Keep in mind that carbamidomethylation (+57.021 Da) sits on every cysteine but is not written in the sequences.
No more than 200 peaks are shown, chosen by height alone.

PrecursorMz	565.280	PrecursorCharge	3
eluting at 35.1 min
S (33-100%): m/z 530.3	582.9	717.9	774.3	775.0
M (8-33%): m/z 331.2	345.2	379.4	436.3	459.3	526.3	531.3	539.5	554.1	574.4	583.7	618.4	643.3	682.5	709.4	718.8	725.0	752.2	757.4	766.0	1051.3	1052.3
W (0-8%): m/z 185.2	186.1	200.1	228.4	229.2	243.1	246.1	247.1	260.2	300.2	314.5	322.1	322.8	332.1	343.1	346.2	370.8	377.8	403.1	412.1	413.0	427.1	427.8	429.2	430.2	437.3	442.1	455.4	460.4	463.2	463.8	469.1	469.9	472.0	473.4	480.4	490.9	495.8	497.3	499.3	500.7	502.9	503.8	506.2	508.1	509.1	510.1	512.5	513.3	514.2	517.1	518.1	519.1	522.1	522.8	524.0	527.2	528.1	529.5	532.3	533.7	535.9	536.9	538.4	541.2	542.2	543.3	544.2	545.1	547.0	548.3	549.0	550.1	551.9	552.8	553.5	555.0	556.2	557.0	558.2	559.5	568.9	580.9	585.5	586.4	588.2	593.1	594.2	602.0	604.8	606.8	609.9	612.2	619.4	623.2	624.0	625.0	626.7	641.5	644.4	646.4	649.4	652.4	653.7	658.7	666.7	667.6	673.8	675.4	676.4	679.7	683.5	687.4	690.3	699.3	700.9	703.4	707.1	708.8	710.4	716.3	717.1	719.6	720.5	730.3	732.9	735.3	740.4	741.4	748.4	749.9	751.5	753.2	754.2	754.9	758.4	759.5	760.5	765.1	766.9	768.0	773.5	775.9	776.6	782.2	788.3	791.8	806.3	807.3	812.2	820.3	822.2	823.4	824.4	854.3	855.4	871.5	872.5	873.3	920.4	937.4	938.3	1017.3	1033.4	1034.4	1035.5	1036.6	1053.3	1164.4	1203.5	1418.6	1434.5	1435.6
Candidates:
* MNVYDEANNLAQALK (confident, 99%)
Mods: none
Calculated monoisotopic mass: 1692.8141 Da
Explained intensity: 58%
Cleavages seen: 13 of 14
Precursor neutral mass: 1692.818 Da
Order not fixed by the main ion series: M1-N2
Fragment annotation: 246.1 [b2]; 260.2 [y2]; 331.2 [y3]; 345.2 [b3]; 379.4 [y7²⁺]; 412.1 [b7²⁺]; 436.3 [y8²⁺]; 459.3 [y4]; 460.4 [y4 iso1]; 469.1 [b8²⁺]; 508.1 [b4]; 509.1 [b4 iso1]; 526.3 [b9²⁺]; 530.3 [y5]; 531.3 [y5 iso1]; 582.9 [b10²⁺]; 618.4 [b11²⁺]; 623.2 [b5]; 624.0 [b5 iso1]; 643.3 [y6]; 644.4 [y6 iso1]; 675.4 [y12²⁺]; 682.5 [b12²⁺]; 717.9 [b13²⁺]; 725.0 [y13²⁺]; 735.3 [b6-NH3]; 752.2 [b6]; 757.4 [y7]; 758.4 [y7 iso1]; 774.3 [b14²⁺]; 823.4 [b7]; 871.5 [y8]; 872.5 [y8 iso1]; 937.4 [b8]; 938.3 [b8 iso1]; 1051.3 [b9]; 1052.3 [b9 iso1]

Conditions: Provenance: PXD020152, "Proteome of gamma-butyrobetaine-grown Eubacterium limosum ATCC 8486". The sample material stems from Eubacterium limosum. Sample conditions: strain: ATCC 8486; genome: CP019962.1; material: cells; treatment: gamma-butyrobetaine as growth substrate; dose: 50 mM; medium: defined anaerobic low salt medium. Digestion enzyme: trypsin. Instrument = Orbitrap Fusion. Fragments were measured at unit resolution, so match them within 0.5 m/z.